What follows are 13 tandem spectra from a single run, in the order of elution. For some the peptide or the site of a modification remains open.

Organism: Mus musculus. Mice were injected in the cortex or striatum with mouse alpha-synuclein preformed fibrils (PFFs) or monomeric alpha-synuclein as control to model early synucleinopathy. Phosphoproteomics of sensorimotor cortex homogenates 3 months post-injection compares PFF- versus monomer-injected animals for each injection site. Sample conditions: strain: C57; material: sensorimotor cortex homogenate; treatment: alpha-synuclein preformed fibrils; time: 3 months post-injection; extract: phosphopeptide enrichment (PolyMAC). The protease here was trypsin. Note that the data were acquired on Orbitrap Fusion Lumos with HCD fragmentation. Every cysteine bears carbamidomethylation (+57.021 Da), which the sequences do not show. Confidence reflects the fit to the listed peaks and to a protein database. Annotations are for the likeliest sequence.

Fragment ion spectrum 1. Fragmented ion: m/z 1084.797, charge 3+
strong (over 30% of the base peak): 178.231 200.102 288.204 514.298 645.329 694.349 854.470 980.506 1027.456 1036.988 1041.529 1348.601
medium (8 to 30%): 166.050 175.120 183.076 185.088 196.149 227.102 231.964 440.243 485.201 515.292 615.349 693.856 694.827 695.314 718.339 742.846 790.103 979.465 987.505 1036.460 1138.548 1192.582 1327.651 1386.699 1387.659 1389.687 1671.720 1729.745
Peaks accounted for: 175.120 y1 +R, 288.204 y2 +I, 514.298 y4 +PE, 615.349 y5 +T, 854.470 y8 +PAA, 742.846 y14(2+), 200.102 b2 +AQ, 980.506 y10-H3PO4, 645.329 y13-H3PO4(2+), 1386.699 y14-H3PO4, 693.856 y14-H3PO4(2+), 183.076 b2-NH3, 485.201 PSDNA internal
Putative peptide: AQPSDNAPEKGNKS(+79.97)PS(+79.97)PPPDGS(+79.97)PAATPEIR, probability 60% / AQPS(+79.97)DNAPEKGNKSPS(+79.97)PPPDGS(+79.97)PAATPEIR, probability 10% / AQPS(+79.97)DNAPEKGNKS(+79.97)PSPPPDGS(+79.97)PAATPEIR, probability 10%
Same sequence; the site is what is uncertain.

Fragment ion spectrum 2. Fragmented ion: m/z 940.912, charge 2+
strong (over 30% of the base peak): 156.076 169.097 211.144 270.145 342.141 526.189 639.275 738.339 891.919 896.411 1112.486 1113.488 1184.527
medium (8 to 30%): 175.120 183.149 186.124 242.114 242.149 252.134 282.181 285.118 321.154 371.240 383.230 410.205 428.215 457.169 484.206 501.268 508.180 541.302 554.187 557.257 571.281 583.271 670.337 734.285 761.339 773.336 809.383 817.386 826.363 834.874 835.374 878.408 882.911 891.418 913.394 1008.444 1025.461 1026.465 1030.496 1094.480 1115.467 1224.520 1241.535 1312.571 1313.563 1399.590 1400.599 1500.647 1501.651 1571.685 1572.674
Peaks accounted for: 156.076 y1 +H, 285.118 y2 +E, 342.141 y3 +G, 457.169 y4 +N(+0.98), 211.144 b2 +LP, 282.181 b3 +A, 383.230 b4 +T, 541.302 b6 +SA, 670.337 b7 +E, 526.189 y5-H2O, 639.275 y6-H2O, 738.339 y7-H2O, 809.383 y8-H2O, 896.411 y9-H2O, 1025.461 y10-H2O, 1112.486 y11-H3PO4, 1241.535 y12-H3PO4, 1312.571 y13-H3PO4, 1399.590 y14-H3PO4, 1500.647 y15-H3PO4, 1571.685 y16-H3PO4, 834.874 y17-H3PO4(2+), 1026.465 b11-H3PO4, 183.149 a2, 891.418 prec-H3PO4(2+), 169.097 PA internal, 252.134 PAT-H2O internal, 270.145 PAT internal, 428.215 PATSA internal, 557.257 PATSAE internal, 835.374 y17-H3PO4(2+) 13C, 891.919 prec-H3PO4(2+) 13C, 1113.488 y11-H3PO4 13C, 1400.599 y14-H3PO4 13C, 1501.651 y15-H3PO4 13C
Putative peptide: LPATSAES(+79.97)ESAVISN(+0.98)GEH isolated at M+1, probability 70% / LPATSAES(+79.97)ESAVISDGEH isolated at M+1, probability 10%

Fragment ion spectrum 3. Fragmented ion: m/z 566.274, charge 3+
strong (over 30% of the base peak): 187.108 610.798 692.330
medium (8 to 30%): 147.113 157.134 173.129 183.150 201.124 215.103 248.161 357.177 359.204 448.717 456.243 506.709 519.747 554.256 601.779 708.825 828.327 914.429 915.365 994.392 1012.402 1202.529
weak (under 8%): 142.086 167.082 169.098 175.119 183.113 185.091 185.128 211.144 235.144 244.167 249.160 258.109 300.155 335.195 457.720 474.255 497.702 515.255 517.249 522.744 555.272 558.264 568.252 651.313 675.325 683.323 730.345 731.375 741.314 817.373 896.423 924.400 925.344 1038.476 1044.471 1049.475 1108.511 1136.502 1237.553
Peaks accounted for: 175.119 y1 +R, 359.204 y3 +PS, 828.327 y8, 915.365 y9 +S, 1012.402 y10 +P, 506.709 y10(2+), 201.124 b2 +VT, 474.255 b5 +SSV, 515.255 y5-H3PO4, 730.345 y8-H3PO4, 817.373 y9-H3PO4, 914.429 y10-H3PO4, 994.392 y10-H2O, 457.720 y10-H3PO4(2+), 497.702 y10-H2O(2+), 183.113 b2-H2O, 357.177 b4-H2O, 456.243 b5-H2O, 173.129 a2
Putative peptide: VTSSVPLPSGGTSS(+79.97)PSR isolated at M+1, probability 70% / VTSSVPLPSGGTS(+79.97)SPSR isolated at M+1, probability 20%
Same sequence; the site is what is uncertain.

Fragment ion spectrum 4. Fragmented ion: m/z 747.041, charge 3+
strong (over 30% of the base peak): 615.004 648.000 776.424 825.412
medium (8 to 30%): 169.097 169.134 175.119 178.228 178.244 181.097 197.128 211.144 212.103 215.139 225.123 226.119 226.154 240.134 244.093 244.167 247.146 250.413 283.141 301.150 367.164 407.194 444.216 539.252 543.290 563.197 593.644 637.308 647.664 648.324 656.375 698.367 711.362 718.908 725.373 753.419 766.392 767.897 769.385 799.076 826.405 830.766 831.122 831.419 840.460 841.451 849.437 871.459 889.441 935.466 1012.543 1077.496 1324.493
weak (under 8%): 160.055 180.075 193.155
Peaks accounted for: 175.119 y1 +R, 444.216 y4 +GPD, 543.290 y5 +V, 656.375 y6 +L, 753.419 y7 +P, 840.460 y8 +S, 1012.543 y10 +TA, 240.134 b3-H2O, 889.441 b18-NH3(2+)
Putative peptide: LGSTTVGSKS(+79.97)EVTASPLVGPDR isolated at M+1, probability 30% / LGS(+79.97)TTVGSKSEVTASPLVGPDR isolated at M+1, probability 25% / LGSTTVGS(+79.97)KSEVTASPLVGPDR isolated at M+1, probability 15% / LGSTT(+79.97)VGSKSEVTASPLVGPDR isolated at M+1, probability 10%
Same sequence; the site is what is uncertain.

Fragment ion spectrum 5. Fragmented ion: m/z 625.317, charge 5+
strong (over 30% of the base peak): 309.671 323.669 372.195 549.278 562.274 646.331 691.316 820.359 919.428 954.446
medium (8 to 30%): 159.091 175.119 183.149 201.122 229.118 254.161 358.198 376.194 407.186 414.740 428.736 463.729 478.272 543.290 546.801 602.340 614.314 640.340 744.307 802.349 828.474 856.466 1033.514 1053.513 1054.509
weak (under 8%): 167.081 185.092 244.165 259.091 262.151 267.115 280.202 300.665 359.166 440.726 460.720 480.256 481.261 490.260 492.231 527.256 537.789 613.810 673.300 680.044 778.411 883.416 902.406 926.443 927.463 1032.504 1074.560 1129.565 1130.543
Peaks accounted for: 175.119 y1 +R, 262.151 y2 +S, 543.290 y5 +PSP, 640.340 y6 +P, 1074.560 y10, 537.789 y10(2+), 778.411 y15(2+), 549.278 b6, 646.331 b7 +P, 323.669 b7(2+), 372.195 b8(2+) +P, 440.726 b9(2+) +H, 490.260 b10(2+) +V, 546.801 b11(2+) +I, 480.256 y9-H2O(2+)
Putative peptide: PGSVAHPPHVIPNS(+79.97)PPSTPVPHSLPPSPSR, probability 80% / PGSVAHPPHVIPNSPPST(+79.97)PVPHSLPPSPSR, probability 5%
Same sequence; the site is what is uncertain.

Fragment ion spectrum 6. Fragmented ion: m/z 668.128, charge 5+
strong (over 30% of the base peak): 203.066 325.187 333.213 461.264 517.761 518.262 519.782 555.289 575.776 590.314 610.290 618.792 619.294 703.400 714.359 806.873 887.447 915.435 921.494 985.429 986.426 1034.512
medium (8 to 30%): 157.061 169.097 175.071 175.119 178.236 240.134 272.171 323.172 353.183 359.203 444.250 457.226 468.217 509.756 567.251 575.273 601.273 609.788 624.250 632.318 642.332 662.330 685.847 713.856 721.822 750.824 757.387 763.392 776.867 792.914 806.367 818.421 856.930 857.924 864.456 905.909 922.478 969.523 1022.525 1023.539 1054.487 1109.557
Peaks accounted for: 175.119 y1 +R, 272.171 y2 +P, 359.203 y3 +S, 864.456 y8, 921.494 y9 +G, 1022.525 y10 +T, 1109.557 y11 +S, 555.289 y11(2+), 457.226 y13(3+) +PY, 713.856 y14(2+) +G, 763.392 y15(2+) +V, 632.318 y19(3+), 806.367 b14(2+), 905.909 b16(2+) +AQ, 1054.487 b30(3+), 818.421 y16-H2O(2+), 757.387 b14-H3PO4(2+), 792.914 b15-H3PO4(2+), 856.930 b16-H3PO4(2+), 714.359 y14(2+) 13C, 806.873 b14(2+) 13C
Putative peptide: KFS(+79.97)LQERPAGSCLGAQVGPYSTGPASHISPR isolated at M+1, probability 50% / KFSLQERPAGS(+79.97)CLGAQVGPYSTGPASHISPR isolated at M+1, probability 40%
Same sequence; the site is what is uncertain.

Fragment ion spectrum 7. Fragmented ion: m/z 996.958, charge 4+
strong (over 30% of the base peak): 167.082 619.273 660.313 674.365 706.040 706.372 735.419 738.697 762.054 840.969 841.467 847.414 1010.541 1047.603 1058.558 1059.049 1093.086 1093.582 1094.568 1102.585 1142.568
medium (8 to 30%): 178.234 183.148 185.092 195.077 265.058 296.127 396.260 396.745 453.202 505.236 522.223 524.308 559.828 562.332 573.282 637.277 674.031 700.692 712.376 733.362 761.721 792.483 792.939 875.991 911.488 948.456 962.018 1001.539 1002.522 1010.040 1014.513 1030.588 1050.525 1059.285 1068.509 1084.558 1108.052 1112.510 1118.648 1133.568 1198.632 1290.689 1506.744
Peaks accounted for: 792.483 y7, 396.745 y7(2+), 1047.603 y10 +PAS, 524.308 y10(2+), 1118.648 y11 +A, 559.828 y11(2+), 735.419 y14(2+) +HTL, 840.969 y16(2+) +PN, 1059.049 y20(2+), 706.372 y20(3+), 1030.588 y10-NH3, 1010.040 y20-H3PO4(2+), 1050.525 y20-NH3(2+), 1198.632 y23-H3PO4(2+), 396.260 b4-H3PO4, 573.282 b5-H2O, 660.313 b6-H3PO4, 1112.510 b10-H3PO4, 1506.744 b14-H3PO4, 453.202 PPEE internal, 841.467 y16(2+) 13C
Putative peptide: IAKT(+79.97)PS(+79.97)PPEEPSPLPS(+79.97)PTAS(+79.97)PNHTLAPASPAPVRPR, probability 55% / IAKT(+79.97)PS(+79.97)PPEEPS(+79.97)PLPSPTAS(+79.97)PNHTLAPASPAPVRPR, probability 20% / IAKT(+79.97)PS(+79.97)PPEEPSPLPS(+79.97)PT(+79.97)ASPNHTLAPASPAPVRPR, probability 5%
Same sequence; the site is what is uncertain.

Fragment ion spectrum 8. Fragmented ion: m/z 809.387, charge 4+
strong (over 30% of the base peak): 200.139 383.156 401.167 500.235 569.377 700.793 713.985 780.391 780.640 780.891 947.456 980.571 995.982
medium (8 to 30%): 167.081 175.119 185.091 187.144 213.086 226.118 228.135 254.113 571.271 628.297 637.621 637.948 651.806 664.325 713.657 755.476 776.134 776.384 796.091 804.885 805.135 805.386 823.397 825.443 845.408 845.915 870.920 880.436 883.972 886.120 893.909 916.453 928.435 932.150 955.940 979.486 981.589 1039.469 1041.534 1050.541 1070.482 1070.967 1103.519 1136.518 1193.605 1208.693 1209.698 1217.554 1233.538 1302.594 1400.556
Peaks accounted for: 175.119 y1 +R, 569.377 y5, 755.476 y7 +SV, 980.571 y9 +PQ, 1208.693 y11 +VE, 883.972 y16(2+), 1041.534 y19(2+) +LSN(+0.98), 637.621 b17(3+), 804.885 prec-NH3(4+), 805.135 prec-NH3(4+) 13C, 805.386 prec-NH3(4+) 13C2, 1209.698 y11 13C
Putative peptide: QAGS(+79.97)HSNSFRLSN(+0.98)GRTEDVEPQSVPLLAR isolated at M+1, probability 75%

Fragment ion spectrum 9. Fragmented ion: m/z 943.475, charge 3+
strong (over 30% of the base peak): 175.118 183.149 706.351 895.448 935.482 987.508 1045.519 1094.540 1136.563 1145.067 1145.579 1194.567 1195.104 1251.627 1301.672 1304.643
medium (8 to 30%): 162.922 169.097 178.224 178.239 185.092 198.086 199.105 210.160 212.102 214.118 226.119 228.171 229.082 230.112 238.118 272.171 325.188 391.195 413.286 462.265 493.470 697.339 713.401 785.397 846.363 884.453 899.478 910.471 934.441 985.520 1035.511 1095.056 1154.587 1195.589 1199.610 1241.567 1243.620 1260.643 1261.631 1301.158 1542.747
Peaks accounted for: 175.118 y1 +R, 391.195 y3 +SE, 706.351 y6 +PAF, 1035.511 y9 +ETV, 1136.563 y10 +T, 1304.643 y12 +PA, 1243.620 y22(2+), 228.171 b2 +KV, 1145.579 b21(2+), 987.508 y18-H3PO4(2+), 1094.540 y20-H3PO4(2+), 1145.067 y21-H3PO4(2+), 1251.627 y23-H3PO4(2+), 1301.158 y24-H3PO4(2+), 210.160 b2-H2O, 325.188 b3-NH3, 713.401 b13-H3PO4(2+), 910.471 prec-H3PO4(3+), 169.097 PA internal, 214.118 VN internal, 1301.672 y24-H3PO4(2+) 13C
Putative peptide: KVNVTVDYIRPAS(+79.97)PATETVPAFSER isolated at M+1, probability 99%

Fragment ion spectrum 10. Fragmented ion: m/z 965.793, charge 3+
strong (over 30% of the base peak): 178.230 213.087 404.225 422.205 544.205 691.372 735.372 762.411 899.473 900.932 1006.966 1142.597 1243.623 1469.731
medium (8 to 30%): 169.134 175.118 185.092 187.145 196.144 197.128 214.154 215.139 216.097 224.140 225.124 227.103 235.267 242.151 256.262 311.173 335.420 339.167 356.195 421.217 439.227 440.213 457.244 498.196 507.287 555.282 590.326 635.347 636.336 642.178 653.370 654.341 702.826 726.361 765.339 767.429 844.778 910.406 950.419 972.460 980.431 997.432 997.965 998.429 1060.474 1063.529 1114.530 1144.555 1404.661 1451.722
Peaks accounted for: 175.118 y1 +R, 404.225 y4 +AAS, 590.326 y6 +SV, 691.372 y7 +T, 762.411 y8 +A, 899.473 y9 +H, 1142.597 y12 +GSV, 1243.623 y13 +T, 1469.731 y15 +PE, 735.372 y15(2+), 242.151 b2 +QL, 356.195 b3 +N, 457.244 b4 +T, 1451.722 y15-H2O, 726.361 y15-H2O(2+), 900.932 y18-H3PO4(2+), 998.429 y19-H2O(2+), 1006.966 y20-H3PO4(2+), 1063.529 y21-H3PO4(2+), 224.140 b2-H2O, 225.124 b2-NH3, 339.167 b3-NH3, 439.227 b4-H2O, 440.213 b4-NH3, 653.370 b6-H2O, 654.341 b6-NH3, 767.429 b7-NH3, 214.154 a2, 185.092 PD-CO internal, 187.145 TI-CO internal, 197.128 TI-H2O internal, 213.087 PD internal, 215.139 TI internal, 216.097 NT internal, 227.103 PE internal, 642.178 PDFS(+79.97)D internal
Putative peptide: QLNTITLPDFS(+79.97)DPETGSVHATSVAASR isolated at M+1, probability 99%

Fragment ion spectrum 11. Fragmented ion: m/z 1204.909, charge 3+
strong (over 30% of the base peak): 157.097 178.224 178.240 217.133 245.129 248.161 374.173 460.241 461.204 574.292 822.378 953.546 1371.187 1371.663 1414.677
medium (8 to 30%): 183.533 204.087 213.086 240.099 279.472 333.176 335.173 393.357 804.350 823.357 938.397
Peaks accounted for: 248.161 y2 +TK, 460.241 y4 +PD, 823.357 y7 +S(+79.97)PV, 461.204 b4, 574.292 b5 +I, 157.097 a2, 374.173 PFE internal
Putative peptide: SPFEIISPPASPPEMTGQRVPSAPGQES(+79.97)PVPDTK isolated at M+2, probability 40% / SPFEIISPPASPPEMTGQ(+0.98)RVPSAPGQES(+79.97)PVPDTK isolated at M+1, probability 5%
Deamidation and a 13C precursor both add about 1 Da.

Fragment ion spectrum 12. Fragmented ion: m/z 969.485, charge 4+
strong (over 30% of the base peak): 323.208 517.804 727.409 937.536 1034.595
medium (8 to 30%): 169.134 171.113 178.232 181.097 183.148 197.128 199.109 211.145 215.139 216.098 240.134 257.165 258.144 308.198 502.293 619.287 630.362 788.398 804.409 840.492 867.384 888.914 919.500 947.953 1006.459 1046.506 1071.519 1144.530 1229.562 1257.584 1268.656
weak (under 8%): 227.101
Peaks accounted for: 502.293 y5, 630.362 y7 +GA, 727.409 y8 +P, 840.492 y9 +L, 937.536 y10 +P, 1034.595 y11 +P, 517.804 y11(2+), 867.384 b8, 1144.530 b11-H2O, 171.113 LG internal, 181.097 PT-H2O internal, 183.148 PL-CO internal, 199.109 PT internal, 211.145 PL internal, 216.098 SQ internal, 240.134 GLS-H2O internal, 258.144 GLS internal, 308.198 PPL internal, 323.208 PPK internal
Putative peptide: FTSSQTQSPTPPKPPS(+79.97)PSFELGLSNFPPLPGAAGNLK isolated at M+1, probability 20% / FTSSQTQSPT(+79.97)PPKPPSPSFELGLSNFPPLPGAAGNLK isolated at M+1, probability 15% / FTSSQTQSPTPPKPPSPSFELGLS(+79.97)NFPPLPGAAGNLK isolated at M+1, probability 10%
Same sequence; the site is what is uncertain.

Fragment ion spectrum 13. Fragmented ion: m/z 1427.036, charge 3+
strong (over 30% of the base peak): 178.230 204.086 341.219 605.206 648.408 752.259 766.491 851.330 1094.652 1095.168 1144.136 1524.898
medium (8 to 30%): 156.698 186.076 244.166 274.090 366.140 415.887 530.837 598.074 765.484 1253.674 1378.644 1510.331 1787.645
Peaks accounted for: 244.166 y2 +PK, 341.219 y3 +P, 648.408 y6 +PPL, 752.259 b6, 851.330 b7 +V, 1524.898 y14-H3PO4, 605.206 b5-H2O
Putative peptide: DPCSYEVLQASDIMDGPDPGAPVKLPCLPVKLS(+79.97)PPLPPK isolated at M+1, probability 60%